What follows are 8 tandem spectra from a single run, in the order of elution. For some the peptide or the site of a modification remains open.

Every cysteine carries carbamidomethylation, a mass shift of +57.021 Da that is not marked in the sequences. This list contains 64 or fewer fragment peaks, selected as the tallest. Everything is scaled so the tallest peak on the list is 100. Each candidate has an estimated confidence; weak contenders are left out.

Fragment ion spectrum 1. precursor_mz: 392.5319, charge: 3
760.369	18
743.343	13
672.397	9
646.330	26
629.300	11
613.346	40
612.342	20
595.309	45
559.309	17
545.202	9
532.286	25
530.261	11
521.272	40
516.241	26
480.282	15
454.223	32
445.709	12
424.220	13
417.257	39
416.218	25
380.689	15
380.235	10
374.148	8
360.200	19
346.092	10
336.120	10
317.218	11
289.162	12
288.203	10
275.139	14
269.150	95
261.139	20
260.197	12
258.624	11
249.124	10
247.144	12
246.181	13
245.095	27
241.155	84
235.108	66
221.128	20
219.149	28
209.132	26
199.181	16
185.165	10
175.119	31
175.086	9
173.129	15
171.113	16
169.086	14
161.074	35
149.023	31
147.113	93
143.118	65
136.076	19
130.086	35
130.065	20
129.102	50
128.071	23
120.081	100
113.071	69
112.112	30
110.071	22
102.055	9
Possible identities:
1) [+26.0157]-LEFNNDNRK, probability 90%
Modifications: an acetaldehyde adduct on the N-terminus; Intensity explained: 44%; Order not shown by the fragments: L1-E2, N7-R8
Peak labels:
760.369	18 [y6]
743.343	13 [y6-NH3]
672.397	9 [?]
646.330	26 [y5]
629.300	11 [y5-NH3]
613.346	40 [?]
612.342	20 [?]
595.309	45 [?]
559.309	17 [?]
545.202	9 [?]
532.286	25 [y4]
530.261	11 [b4]
521.272	40 [?]
516.241	26 [?]
480.282	15 [?]
454.223	32 [y7++]
445.709	12 [y7-NH3++]
424.220	13 [?]
417.257	39 [y3]
416.218	25 [b3]
380.689	15 [y6++]
380.235	10 [?]
374.148	8 [?]
360.200	19 [?]
346.092	10 [?]
336.120	10 [?]
317.218	11 [?]
289.162	12 [?]
288.203	10 [?]
275.139	14 [?]
269.150	95 [b2]
261.139	20 [?]
260.197	12 [?]
258.624	11 [?]
249.124	10 [?]
247.144	12 [?]
246.181	13 [?]
245.095	27 [?]
241.155	84 [a2]
235.108	66 [?]
221.128	20 [?]
219.149	28 [?]
209.132	26 [y3++]
199.181	16 [?]
185.165	10 [?]
175.119	31 [?]
175.086	9 [?]
173.129	15 [?]
171.113	16 [?]
169.086	14 [?]
161.074	35 [?]
149.023	31 [?]
147.113	93 [y1]
143.118	65 [?]
136.076	19 [?]
130.086	35 [y1-NH3]
130.065	20 [?]
129.102	50 [y1-H2O]
128.071	23 [?]
120.081	100 [F immonium]
113.071	69 [?]
112.112	30 [a1]
110.071	22 [?]
102.055	9 [E immonium]

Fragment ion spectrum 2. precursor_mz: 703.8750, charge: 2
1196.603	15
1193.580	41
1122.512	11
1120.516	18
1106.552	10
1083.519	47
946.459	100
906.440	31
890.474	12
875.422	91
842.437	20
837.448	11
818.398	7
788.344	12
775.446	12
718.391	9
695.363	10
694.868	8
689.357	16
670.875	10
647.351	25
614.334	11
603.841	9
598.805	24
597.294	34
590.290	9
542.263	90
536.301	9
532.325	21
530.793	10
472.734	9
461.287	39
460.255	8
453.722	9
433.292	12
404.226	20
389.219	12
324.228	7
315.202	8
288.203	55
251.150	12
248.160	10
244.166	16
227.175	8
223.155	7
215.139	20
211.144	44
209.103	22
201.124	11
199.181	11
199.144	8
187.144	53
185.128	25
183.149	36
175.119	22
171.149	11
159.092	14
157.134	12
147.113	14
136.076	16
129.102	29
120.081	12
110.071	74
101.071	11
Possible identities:
1) [+26.0157]-ALLHAGEVADQTR, probability 85%
Modifications: an acetaldehyde adduct on the N-terminus; Intensity explained: 55%; Species: Streptomyces albidoflavus; Order not shown by the fragments: A1-L2, A9-D10, Q11-T12
Peak labels:
1196.603	15 [y11]
1193.580	41 [?]
1122.512	11 [?]
1120.516	18 [?]
1106.552	10 [?]
1083.519	47 [y10]
946.459	100 [y9]
906.440	31 [?]
890.474	12 [?]
875.422	91 [y8]
842.437	20 [?]
837.448	11 [?]
818.398	7 [y7]
788.344	12 [?]
775.446	12 [?]
718.391	9 [b7]
695.363	10 [parent-NH3++]
694.868	8 [parent-H2O++]
689.357	16 [y6]
670.875	10 [?]
647.351	25 [?]
614.334	11 [?]
603.841	9 [?]
598.805	24 [y11++]
597.294	34 [?]
590.290	9 [y5]
542.263	90 [y10++]
536.301	9 [?]
532.325	21 [b5]
530.793	10 [?]
472.734	9 [?]
461.287	39 [b4]
460.255	8 [?]
453.722	9 [?]
433.292	12 [a4]
404.226	20 [y3]
389.219	12 [?]
324.228	7 [b3]
315.202	8 [?]
288.203	55 [?]
251.150	12 [LH internal]
248.160	10 [?]
244.166	16 [?]
227.175	8 [LL internal]
223.155	7 [LH-CO internal]
215.139	20 [?]
211.144	44 [b2]
209.103	22 [HA internal]
201.124	11 [?]
199.181	11 [LL-CO internal]
199.144	8 [?]
187.144	53 [?]
185.128	25 [?]
183.149	36 [a2]
175.119	22 [y1]
171.149	11 [?]
159.092	14 [?]
157.134	12 [?]
147.113	14 [?]
136.076	16 [?]
129.102	29 [?]
120.081	12 [?]
110.071	74 [H immonium]
101.071	11 [Q immonium]

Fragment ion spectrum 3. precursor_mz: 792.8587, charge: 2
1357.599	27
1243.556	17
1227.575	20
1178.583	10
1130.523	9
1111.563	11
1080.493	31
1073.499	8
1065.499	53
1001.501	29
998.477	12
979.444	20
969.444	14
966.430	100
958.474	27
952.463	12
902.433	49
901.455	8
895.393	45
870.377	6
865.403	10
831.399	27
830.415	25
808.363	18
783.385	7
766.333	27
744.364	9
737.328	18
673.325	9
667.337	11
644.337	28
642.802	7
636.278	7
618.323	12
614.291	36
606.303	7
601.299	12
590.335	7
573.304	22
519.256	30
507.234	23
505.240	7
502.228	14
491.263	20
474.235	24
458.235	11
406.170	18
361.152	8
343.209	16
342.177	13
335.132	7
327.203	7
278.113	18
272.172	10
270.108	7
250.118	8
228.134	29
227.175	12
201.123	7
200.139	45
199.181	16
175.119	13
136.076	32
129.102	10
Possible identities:
1) NINYTNVCVTACR, probability 90%
Modifications: only the fixed ones; Intensity explained: 24%; Species: Streptomyces albidoflavus; Order not shown by the fragments: N1-I2, T5-N6, T10-C12
Peak labels:
1357.599	27 [y11]
1243.556	17 [y10]
1227.575	20 [?]
1178.583	10 [?]
1130.523	9 [?]
1111.563	11 [?]
1080.493	31 [y9]
1073.499	8 [?]
1065.499	53 [?]
1001.501	29 [?]
998.477	12 [?]
979.444	20 [?]
969.444	14 [?]
966.430	100 [?]
958.474	27 [?]
952.463	12 [?]
902.433	49 [?]
901.455	8 [?]
895.393	45 [?]
870.377	6 [?]
865.403	10 [y7]
831.399	27 [?]
830.415	25 [?]
808.363	18 [?]
783.385	7 [?]
766.333	27 [y6]
744.364	9 [?]
737.328	18 [?]
673.325	9 [?]
667.337	11 [?]
644.337	28 [?]
642.802	7 [?]
636.278	7 [?]
618.323	12 [?]
614.291	36 [?]
606.303	7 [y5]
601.299	12 [?]
590.335	7 [?]
573.304	22 [?]
519.256	30 [?]
507.234	23 [y4]
505.240	7 [b4]
502.228	14 [?]
491.263	20 [?]
474.235	24 [?]
458.235	11 [?]
406.170	18 [?]
361.152	8 [CVT internal]
343.209	16 [?]
342.177	13 [b3]
335.132	7 [?]
327.203	7 [?]
278.113	18 [?]
272.172	10 [?]
270.108	7 [?]
250.118	8 [?]
228.134	29 [b2]
227.175	12 [?]
201.123	7 [?]
200.139	45 [a2]
199.181	16 [?]
175.119	13 [y1]
136.076	32 [Y immonium]
129.102	10 [?]

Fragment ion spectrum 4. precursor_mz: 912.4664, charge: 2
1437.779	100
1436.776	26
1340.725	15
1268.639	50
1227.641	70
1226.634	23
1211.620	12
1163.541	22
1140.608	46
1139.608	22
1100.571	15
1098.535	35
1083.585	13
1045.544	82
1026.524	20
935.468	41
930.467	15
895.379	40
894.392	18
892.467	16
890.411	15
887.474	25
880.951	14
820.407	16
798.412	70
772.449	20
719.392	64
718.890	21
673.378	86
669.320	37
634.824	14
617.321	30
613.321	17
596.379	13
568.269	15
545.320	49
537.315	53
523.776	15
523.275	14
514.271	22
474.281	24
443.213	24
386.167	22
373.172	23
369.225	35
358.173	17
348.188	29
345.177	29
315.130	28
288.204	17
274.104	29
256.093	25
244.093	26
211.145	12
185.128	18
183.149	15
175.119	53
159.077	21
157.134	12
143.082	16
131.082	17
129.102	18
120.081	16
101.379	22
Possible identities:
1) AIEEIGLYHPVQ[+0.9840]NPSR, probability 65%
2) AIEEIGLYHPVQN[+0.9840]PSR, probability 30%
Species: Streptomyces albidoflavus
Peak labels for the first candidate:
1437.779	100 [?]
1436.776	26 [?]
1340.725	15 [?]
1268.639	50 [y11]
1227.641	70 [?]
1226.634	23 [?]
1211.620	12 [y10]
1163.541	22 [?]
1140.608	46 [?]
1139.608	22 [?]
1100.571	15 [?]
1098.535	35 [y9]
1083.585	13 [?]
1045.544	82 [?]
1026.524	20 [b9]
935.468	41 [y8]
930.467	15 [?]
895.379	40 [?]
894.392	18 [?]
892.467	16 [?]
890.411	15 [?]
887.474	25 [?]
880.951	14 [?]
820.407	16 [y14++]
798.412	70 [y7]
772.449	20 [?]
719.392	64 [?]
718.890	21 [?]
673.378	86 [?]
669.320	37 [?]
634.824	14 [y11++]
617.321	30 [?]
613.321	17 [b6]
596.379	13 [?]
568.269	15 [?]
545.320	49 [?]
537.315	53 [?]
523.776	15 [?]
523.275	14 [?]
514.271	22 [?]
474.281	24 [?]
443.213	24 [b4]
386.167	22 [?]
373.172	23 [?]
369.225	35 [?]
358.173	17 [?]
348.188	29 [?]
345.177	29 [?]
315.130	28 [?]
288.204	17 [?]
274.104	29 [?]
256.093	25 [?]
244.093	26 [?]
211.145	12 [?]
185.128	18 [b2]
183.149	15 [?]
175.119	53 [y1]
159.077	21 [?]
157.134	12 [a2]
143.082	16 [?]
131.082	17 [?]
129.102	18 [?]
120.081	16 [?]
101.379	22 [?]

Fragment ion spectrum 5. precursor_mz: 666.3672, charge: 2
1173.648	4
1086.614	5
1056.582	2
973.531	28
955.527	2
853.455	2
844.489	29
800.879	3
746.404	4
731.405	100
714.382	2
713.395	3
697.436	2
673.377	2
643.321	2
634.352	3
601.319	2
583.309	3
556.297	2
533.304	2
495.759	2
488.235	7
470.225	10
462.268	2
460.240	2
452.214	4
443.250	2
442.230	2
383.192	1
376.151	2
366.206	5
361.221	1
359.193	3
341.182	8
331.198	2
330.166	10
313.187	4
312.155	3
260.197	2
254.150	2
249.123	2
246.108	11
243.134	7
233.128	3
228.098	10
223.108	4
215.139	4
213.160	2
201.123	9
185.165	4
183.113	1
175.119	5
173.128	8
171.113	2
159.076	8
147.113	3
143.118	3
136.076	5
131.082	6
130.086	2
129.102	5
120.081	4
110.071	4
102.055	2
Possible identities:
1) SASLELPTATSVR, probability 90%
Modifications: none; Intensity explained: 79%; Species: Streptomyces albidoflavus; Order not shown by the fragments: S1-A2, S11-V12
Peak labels:
1173.648	4 [y11]
1086.614	5 [y10]
1056.582	2 [?]
973.531	28 [y9]
955.527	2 [y9-H2O]
853.455	2 [?]
844.489	29 [y8]
800.879	3 [?]
746.404	4 [?]
731.405	100 [y7]
714.382	2 [y7-NH3]
713.395	3 [y7-H2O]
697.436	2 [?]
673.377	2 [?]
643.321	2 [?]
634.352	3 [y6]
601.319	2 [b6]
583.309	3 [b6-H2O]
556.297	2 [?]
533.304	2 [y5]
495.759	2 [?]
488.235	7 [b5]
470.225	10 [b5-H2O]
462.268	2 [y4]
460.240	2 [a5]
452.214	4 [?]
443.250	2 [SLEL internal]
442.230	2 [?]
383.192	1 [?]
376.151	2 [?]
366.206	5 [y7++]
361.221	1 [y3]
359.193	3 [b4]
341.182	8 [b4-H2O]
331.198	2 [a4]
330.166	10 [SLE internal]
313.187	4 [?]
312.155	3 [SLE-H2O internal]
260.197	2 [?]
254.150	2 [?]
249.123	2 [?]
246.108	11 [b3]
243.134	7 [LE internal]
233.128	3 [?]
228.098	10 [b3-H2O]
223.108	4 [?]
215.139	4 [LE-CO internal]
213.160	2 [?]
201.123	9 [SL internal]
185.165	4 [?]
183.113	1 [SL-H2O internal]
175.119	5 [y1]
173.128	8 [SL-CO internal]
171.113	2 [?]
159.076	8 [b2]
147.113	3 [?]
143.118	3 [?]
136.076	5 [?]
131.082	6 [a2]
130.086	2 [?]
129.102	5 [?]
120.081	4 [?]
110.071	4 [?]
102.055	2 [E immonium]

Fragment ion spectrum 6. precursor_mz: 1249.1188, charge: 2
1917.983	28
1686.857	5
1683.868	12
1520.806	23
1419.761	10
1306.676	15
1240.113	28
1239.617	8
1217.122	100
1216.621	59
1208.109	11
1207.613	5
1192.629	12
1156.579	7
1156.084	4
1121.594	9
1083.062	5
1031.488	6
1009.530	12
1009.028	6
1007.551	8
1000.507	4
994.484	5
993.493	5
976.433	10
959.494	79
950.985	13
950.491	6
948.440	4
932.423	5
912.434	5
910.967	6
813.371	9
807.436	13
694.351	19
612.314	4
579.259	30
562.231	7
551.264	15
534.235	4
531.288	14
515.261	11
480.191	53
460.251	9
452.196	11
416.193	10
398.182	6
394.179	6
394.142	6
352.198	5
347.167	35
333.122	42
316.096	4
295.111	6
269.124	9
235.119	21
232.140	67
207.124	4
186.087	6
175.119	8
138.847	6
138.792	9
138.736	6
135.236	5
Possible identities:
1) LDALAGWHQHFEYLREALDGR, probability 90%
Modifications: none; Intensity explained: 16%; Order not shown by the fragments: L1-E16
Peak labels:
1917.983	28 [?]
1686.857	5 [?]
1683.868	12 [?]
1520.806	23 [?]
1419.761	10 [?]
1306.676	15 [?]
1240.113	28 [parent-H2O++]
1239.617	8 [?]
1217.122	100 [?]
1216.621	59 [?]
1208.109	11 [?]
1207.613	5 [?]
1192.629	12 [?]
1156.579	7 [?]
1156.084	4 [?]
1121.594	9 [?]
1083.062	5 [?]
1031.488	6 [?]
1009.530	12 [?]
1009.028	6 [?]
1007.551	8 [?]
1000.507	4 [?]
994.484	5 [?]
993.493	5 [?]
976.433	10 [?]
959.494	79 [?]
950.985	13 [?]
950.491	6 [?]
948.440	4 [?]
932.423	5 [?]
912.434	5 [?]
910.967	6 [?]
813.371	9 [?]
807.436	13 [?]
694.351	19 [?]
612.314	4 [?]
579.259	30 [?]
562.231	7 [?]
551.264	15 [?]
534.235	4 [?]
531.288	14 [y5]
515.261	11 [?]
480.191	53 [?]
460.251	9 [y4]
452.196	11 [?]
416.193	10 [?]
398.182	6 [?]
394.179	6 [?]
394.142	6 [?]
352.198	5 [?]
347.167	35 [y3]
333.122	42 [?]
316.096	4 [?]
295.111	6 [?]
269.124	9 [?]
235.119	21 [?]
232.140	67 [y2]
207.124	4 [?]
186.087	6 [?]
175.119	8 [y1]
138.847	6 [?]
138.792	9 [?]
138.736	6 [?]
135.236	5 [?]

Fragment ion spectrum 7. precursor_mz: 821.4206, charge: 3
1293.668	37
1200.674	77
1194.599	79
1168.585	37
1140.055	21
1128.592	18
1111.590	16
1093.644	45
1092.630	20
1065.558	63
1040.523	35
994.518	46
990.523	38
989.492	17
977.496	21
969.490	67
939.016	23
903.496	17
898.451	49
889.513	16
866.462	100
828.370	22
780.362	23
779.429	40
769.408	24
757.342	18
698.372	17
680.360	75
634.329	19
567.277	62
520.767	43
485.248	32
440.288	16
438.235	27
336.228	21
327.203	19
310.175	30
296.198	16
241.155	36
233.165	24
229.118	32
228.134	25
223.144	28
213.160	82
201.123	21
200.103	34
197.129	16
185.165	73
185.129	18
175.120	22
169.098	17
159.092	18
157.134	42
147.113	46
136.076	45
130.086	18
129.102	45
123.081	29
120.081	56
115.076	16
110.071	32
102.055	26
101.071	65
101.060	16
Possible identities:
1) IVGGIEEAEAAQVEAQSVLEQYK picked at isotope +1, probability 99%
Modifications: none; Intensity explained: 61%; Species: Streptomyces albidoflavus; Order not shown by the fragments: I1-V2
Peak labels:
1293.668	37 [y11]
1200.674	77 [?]
1194.599	79 [y10]
1168.585	37 [b12]
1140.055	21 [?]
1128.592	18 [?]
1111.590	16 [?]
1093.644	45 [?]
1092.630	20 [?]
1065.558	63 [y9]
1040.523	35 [b11]
994.518	46 [y8]
990.523	38 [?]
989.492	17 [?]
977.496	21 [y8-NH3]
969.490	67 [b10]
939.016	23 [?]
903.496	17 [?]
898.451	49 [b9]
889.513	16 [?]
866.462	100 [y7]
828.370	22 [?]
780.362	23 [?]
779.429	40 [y6]
769.408	24 [b8]
757.342	18 [?]
698.372	17 [b7]
680.360	75 [y5]
634.329	19 [?]
567.277	62 [y4]
520.767	43 [?]
485.248	32 [?]
440.288	16 [b5]
438.235	27 [y3]
336.228	21 [?]
327.203	19 [b4]
310.175	30 [y2]
296.198	16 [?]
241.155	36 [?]
233.165	24 [?]
229.118	32 [VE internal]
228.134	25 [QV internal]
223.144	28 [?]
213.160	82 [b2]
201.123	21 [VE-CO internal]
200.103	34 [AQ internal]
197.129	16 [?]
185.165	73 [a2]
185.129	18 [?]
175.120	22 [?]
169.098	17 [?]
159.092	18 [?]
157.134	42 [?]
147.113	46 [y1]
136.076	45 [Y immonium]
130.086	18 [y1-NH3]
129.102	45 [y1-H2O]
123.081	29 [?]
120.081	56 [?]
115.076	16 [?]
110.071	32 [?]
102.055	26 [E immonium]
101.071	65 [Q immonium]
101.060	16 [?]

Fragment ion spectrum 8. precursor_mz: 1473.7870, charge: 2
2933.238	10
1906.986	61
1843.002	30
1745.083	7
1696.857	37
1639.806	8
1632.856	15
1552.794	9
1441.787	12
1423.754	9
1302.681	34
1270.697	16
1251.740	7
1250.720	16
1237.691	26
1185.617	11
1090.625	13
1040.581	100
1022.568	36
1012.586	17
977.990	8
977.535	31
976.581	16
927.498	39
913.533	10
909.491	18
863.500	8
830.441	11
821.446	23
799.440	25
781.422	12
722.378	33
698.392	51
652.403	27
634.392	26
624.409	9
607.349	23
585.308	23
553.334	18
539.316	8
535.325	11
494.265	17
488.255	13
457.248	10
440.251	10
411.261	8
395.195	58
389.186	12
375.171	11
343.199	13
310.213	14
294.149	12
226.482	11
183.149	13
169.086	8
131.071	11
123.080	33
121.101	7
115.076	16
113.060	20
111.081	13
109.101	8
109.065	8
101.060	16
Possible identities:
1) LGATPIVMQLPIGSEADFQGVVDLVTM[+15.9949]K picked at isotope +1, probability 75%
2) LGATPIVMQ[+0.9840]LPIGSEADFQGVVDLVTM[+15.9949]K, probability 10%
3) LGATPIVMQLPIGSEADFQ[+0.9840]GVVDLVTM[+15.9949]K, probability 5%
Species: Streptomyces albidoflavus
Peak labels for the first candidate:
2933.238	10 [?]
1906.986	61 [?]
1843.002	30 [?]
1745.083	7 [?]
1696.857	37 [?]
1639.806	8 [?]
1632.856	15 [?]
1552.794	9 [?]
1441.787	12 [?]
1423.754	9 [?]
1302.681	34 [?]
1270.697	16 [?]
1251.740	7 [?]
1250.720	16 [?]
1237.691	26 [?]
1185.617	11 [?]
1090.625	13 [?]
1040.581	100 [?]
1022.568	36 [?]
1012.586	17 [?]
977.990	8 [?]
977.535	31 [y9]
976.581	16 [?]
927.498	39 [?]
913.533	10 [y9-CH4SO]
909.491	18 [?]
863.500	8 [?]
830.441	11 [?]
821.446	23 [y7]
799.440	25 [?]
781.422	12 [?]
722.378	33 [y6]
698.392	51 [?]
652.403	27 [b7]
634.392	26 [b7-H2O]
624.409	9 [a7]
607.349	23 [y5]
585.308	23 [?]
553.334	18 [b6]
539.316	8 [?]
535.325	11 [b6-H2O]
494.265	17 [y4]
488.255	13 [?]
457.248	10 [?]
440.251	10 [b5]
411.261	8 [TPIV internal]
395.195	58 [y3]
389.186	12 [?]
375.171	11 [?]
343.199	13 [b4]
310.213	14 [PIV internal]
294.149	12 [y2]
226.482	11 [?]
183.149	13 [?]
169.086	8 [?]
131.071	11 [?]
123.080	33 [?]
121.101	7 [?]
115.076	16 [?]
113.060	20 [?]
111.081	13 [?]
109.101	8 [?]
109.065	8 [?]
101.060	16 [?]

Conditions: Proteins were subjected to digestion with trypsin. Data were collected with HCD fragmentation on Orbitrap Exploris 480.